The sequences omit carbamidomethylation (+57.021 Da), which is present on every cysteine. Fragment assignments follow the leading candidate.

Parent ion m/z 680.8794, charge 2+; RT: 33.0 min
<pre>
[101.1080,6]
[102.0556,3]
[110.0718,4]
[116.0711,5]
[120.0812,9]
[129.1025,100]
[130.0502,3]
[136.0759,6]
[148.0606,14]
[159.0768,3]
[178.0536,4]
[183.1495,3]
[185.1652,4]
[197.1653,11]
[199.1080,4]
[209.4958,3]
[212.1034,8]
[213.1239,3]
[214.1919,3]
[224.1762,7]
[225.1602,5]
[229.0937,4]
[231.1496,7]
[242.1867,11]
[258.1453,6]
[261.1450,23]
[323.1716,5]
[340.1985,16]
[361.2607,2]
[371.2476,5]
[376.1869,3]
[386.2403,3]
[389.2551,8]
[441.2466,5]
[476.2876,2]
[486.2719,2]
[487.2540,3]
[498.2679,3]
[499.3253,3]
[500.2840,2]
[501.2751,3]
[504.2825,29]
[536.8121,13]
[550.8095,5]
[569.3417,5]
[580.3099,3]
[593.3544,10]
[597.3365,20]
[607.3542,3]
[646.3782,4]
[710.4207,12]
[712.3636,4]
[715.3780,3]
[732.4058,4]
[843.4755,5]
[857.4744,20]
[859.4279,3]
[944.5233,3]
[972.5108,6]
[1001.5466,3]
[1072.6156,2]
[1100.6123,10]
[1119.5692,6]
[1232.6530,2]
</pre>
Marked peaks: 101.1080 -> a1 | 102.0556 -> imm. E | 120.0812 -> imm. F | 130.0502 -> y1-18 | 148.0606 -> y1 | 159.0768 -> internal TG | 212.1034 -> internal PN | 214.1919 -> a2 | 224.1762 -> b2-18 | 225.1602 -> b2-17 | 242.1867 -> b2 | 258.1453 -> internal TGV | 261.1450 -> y2 | 340.1985 -> internal PNK | 361.2607 -> a3 | 371.2476 -> b3-18 | 376.1869 -> internal LFD | 386.2403 -> internal KTGV | 389.2551 -> b3 | 441.2466 -> internal PNKT | 476.2876 -> a4 | 486.2719 -> b4-18 | 487.2540 -> b4-17 | 498.2679 -> internal PNKTG | 501.2751 -> b9^2 | 504.2825 -> b4 | 550.8095 -> b10^2 | 597.3365 -> internal PNKTGV | 607.3542 -> b11^2 | 646.3782 -> y6 | 715.3780 -> b6 | 843.4755 -> b7 | 857.4744 -> y8 | 944.5233 -> b8 | 1001.5466 -> b9 | 1072.6156 -> a10 | 1100.6123 -> b10 | 1119.5692 -> y10 | 1232.6530 -> y11
Assignment: KLFDPNKTGVIE
Posterior probability: 99%
Mods: none
Precursor mass error: +3.3 ppm
Bond coverage: 10 of 11
From protein: EF-hand domain-containing protein (A0A1I8GCD0)
Protein positions: 43-54
Observed mass: 1359.744 Da
Termini: one end was not made by the enzyme
Residues whose order the peaks leave open: P5-N6

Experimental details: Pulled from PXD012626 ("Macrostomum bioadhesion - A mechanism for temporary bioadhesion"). The sample is from Macrostomum lignano. Sample conditions: strain: DV1; material: tail tissue; extract: deglycosylated. Proteolysis was carried out with Lys-N. Which instrument and fragmentation? Q Exactive and HCD.